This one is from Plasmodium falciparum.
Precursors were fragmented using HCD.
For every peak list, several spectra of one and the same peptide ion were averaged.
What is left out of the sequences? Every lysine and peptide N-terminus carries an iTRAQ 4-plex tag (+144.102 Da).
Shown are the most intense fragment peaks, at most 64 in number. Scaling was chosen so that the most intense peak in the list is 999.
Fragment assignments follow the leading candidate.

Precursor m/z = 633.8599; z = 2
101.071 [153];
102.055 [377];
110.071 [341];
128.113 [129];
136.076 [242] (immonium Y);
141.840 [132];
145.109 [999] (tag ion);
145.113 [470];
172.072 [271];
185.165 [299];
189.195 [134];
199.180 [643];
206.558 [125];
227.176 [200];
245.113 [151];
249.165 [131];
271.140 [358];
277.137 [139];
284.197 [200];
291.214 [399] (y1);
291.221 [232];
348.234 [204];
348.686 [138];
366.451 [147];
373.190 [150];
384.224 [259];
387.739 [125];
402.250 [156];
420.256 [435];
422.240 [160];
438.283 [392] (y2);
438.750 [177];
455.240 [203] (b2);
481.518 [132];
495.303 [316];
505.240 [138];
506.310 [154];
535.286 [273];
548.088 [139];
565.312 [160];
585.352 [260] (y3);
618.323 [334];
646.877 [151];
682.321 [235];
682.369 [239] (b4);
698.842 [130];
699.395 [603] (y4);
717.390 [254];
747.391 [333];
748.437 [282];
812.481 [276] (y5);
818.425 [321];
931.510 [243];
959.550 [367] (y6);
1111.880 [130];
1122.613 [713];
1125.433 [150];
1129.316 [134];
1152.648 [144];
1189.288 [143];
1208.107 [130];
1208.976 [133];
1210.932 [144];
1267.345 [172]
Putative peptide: YFINFFK
Conf.: almost certain
Modifications: only the fixed ones
Theoretical neutral mass: 1265.7052 Da
Explained intensity: 25%
Bonds covered: 6 of 6